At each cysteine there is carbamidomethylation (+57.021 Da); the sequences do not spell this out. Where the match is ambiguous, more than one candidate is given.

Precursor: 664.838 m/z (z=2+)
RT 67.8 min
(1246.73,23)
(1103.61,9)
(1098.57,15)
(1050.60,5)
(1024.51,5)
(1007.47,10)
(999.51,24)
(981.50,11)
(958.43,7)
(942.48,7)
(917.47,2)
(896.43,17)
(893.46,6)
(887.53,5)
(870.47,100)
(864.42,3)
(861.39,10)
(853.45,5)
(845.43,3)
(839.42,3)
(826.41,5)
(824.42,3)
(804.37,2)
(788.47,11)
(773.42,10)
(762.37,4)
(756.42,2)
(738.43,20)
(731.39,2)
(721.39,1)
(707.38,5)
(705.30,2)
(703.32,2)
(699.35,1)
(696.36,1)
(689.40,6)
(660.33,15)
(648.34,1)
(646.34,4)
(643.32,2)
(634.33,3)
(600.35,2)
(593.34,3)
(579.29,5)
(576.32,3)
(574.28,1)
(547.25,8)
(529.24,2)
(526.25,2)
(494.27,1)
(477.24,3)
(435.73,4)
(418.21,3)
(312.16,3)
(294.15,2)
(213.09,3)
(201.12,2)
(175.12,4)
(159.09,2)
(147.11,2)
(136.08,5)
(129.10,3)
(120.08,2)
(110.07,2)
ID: ETVEPLLENER
Confidence in the match: 99%
Mods: none
Formula: C56H93N15O22
Monoisotopic mass: 1327.6620 Da
Bond coverage: 8 of 10
Species: Toxoplasma gondii
Order not fixed by the main ion series: E1-T2, N9-E10
Fragment assignments: {"175.12": "y1", "201.12": "internal TV", "213.09": "b2-H2O", "312.16": "b3-H2O", "418.21": "y3", "435.73": "y7++", "529.24": "y4-H2O", "547.25": "y4", "660.33": "y5", "696.36": "internal PLLENE", "773.42": "y6", "853.45": "y7-NH3", "870.47": "y7", "893.46": "b8-H2O", "981.50": "y8-H2O", "999.51": "y8", "1098.57": "y9"}

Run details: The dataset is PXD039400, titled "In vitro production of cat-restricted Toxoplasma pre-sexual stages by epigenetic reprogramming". Species in the dataset: Homo sapiens and Toxoplasma gondii RH. The study tests whether the transcription factors AP2XII-1 and AP2XI-2 repress merozoite genes in Toxoplasma tachyzoites. Human fibroblasts were infected with an RH strain in which both factors carry auxin-inducible degrons. The cells were treated with indole-3-acetic acid for 24, 32 or 48 h or mock-treated, and whole-proteome changes were measured in three biological replicates per condition. Sample details: strain: RH AP2XII-1 mAID / AP2XI-2 mAID; material: infected human foreskin fibroblast cells; genotype: AP2XII-1 and AP2XI-2 conditional double knockdown (auxin-inducible degron); treatment: indole-3-acetic acid (AP2 depletion); time: 48 h; medium: DMEM with 10% fetal bovine serum. Protease used: trypsin. The spectra were recorded on Q Exactive HF.